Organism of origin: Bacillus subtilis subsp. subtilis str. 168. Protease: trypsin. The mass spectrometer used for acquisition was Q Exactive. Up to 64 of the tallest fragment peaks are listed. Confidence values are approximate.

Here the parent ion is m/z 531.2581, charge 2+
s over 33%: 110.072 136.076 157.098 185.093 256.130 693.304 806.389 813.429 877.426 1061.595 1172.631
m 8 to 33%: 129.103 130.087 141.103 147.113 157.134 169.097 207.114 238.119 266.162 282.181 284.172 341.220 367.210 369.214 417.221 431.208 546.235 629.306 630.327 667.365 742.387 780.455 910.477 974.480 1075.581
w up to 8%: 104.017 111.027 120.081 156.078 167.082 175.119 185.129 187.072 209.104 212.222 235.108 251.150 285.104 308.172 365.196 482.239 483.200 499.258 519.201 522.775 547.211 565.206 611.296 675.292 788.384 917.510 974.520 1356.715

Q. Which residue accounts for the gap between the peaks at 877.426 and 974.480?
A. The peaks are 97.054 apart, matching proline (P) with residue mass 97.053.

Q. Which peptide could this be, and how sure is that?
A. SPALFDM[Oxidation]HK
Est. probability: 99%
Alternatives: nothing close

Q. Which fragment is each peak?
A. 157.098 -> a2, 185.093 -> b2, 256.130 -> b3, 110.072 -> immonium H, 693.304 -> y5, 877.426 -> y7, 813.429 -> y7-CH4SO, 806.389 -> y6, 169.097 -> int. PA, 974.480 -> y8, 742.387 -> y6-CH4SO, 629.306 -> y5-CH4SO, 141.103 -> int. PA-CO, 284.172 -> y2, 238.119 -> b3-H2O, 431.208 -> y3, 910.477 -> y8-CH4SO, 157.134 -> int. AL-CO, 147.113 -> y1, 129.103 -> y1-H2O, 546.235 -> y4, 341.220 -> a4, 130.087 -> y1-NH3, 367.210 -> y3-CH4SO, 369.214 -> b4, 266.162 -> y2-H2O, 282.181 -> int. PAL, 482.239 -> y4-CH4SO, 185.129 -> int. AL, 120.081 -> immonium F, 285.104 -> int. M[Oxidation]H, 499.258 -> precursor-CH4SO 2+, 167.082 -> b2-H2O, 788.384 -> y6-H2O, 675.292 -> y5-H2O

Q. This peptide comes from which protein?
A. Glutamate--tRNA ligase (gltX, P22250), residues 312 to 320.

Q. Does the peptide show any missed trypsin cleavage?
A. No.